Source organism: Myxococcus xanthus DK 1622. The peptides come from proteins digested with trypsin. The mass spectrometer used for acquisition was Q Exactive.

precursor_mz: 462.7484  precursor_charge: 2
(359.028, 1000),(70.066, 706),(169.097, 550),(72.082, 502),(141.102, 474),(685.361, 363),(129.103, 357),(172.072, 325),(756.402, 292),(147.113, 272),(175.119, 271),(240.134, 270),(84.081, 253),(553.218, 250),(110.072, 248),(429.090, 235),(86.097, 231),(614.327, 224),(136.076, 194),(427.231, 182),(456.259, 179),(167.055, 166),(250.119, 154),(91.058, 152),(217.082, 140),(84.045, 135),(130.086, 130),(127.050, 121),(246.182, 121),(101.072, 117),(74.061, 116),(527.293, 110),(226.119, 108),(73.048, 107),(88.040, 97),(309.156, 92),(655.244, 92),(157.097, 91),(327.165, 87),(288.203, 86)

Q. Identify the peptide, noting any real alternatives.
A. APAASAPSPR - near certain, 99%

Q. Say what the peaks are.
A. 70.066 (imm. P) | 141.102 (a2) | 169.097 (b2) | 175.119 (y1) | 240.134 (b3) | 327.165 (int. PAAS) | 427.231 (y9 2+) | 456.259 (y4) | 527.293 (y5) | 614.327 (y6) | 685.361 (y7) | 756.402 (y8)

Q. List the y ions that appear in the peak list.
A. y1, y4, y5, y6, y7, y8 and y9.

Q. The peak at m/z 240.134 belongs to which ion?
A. Ion b3 is the peak at m/z 240.134: the first 3 residues (APA), charge 1+.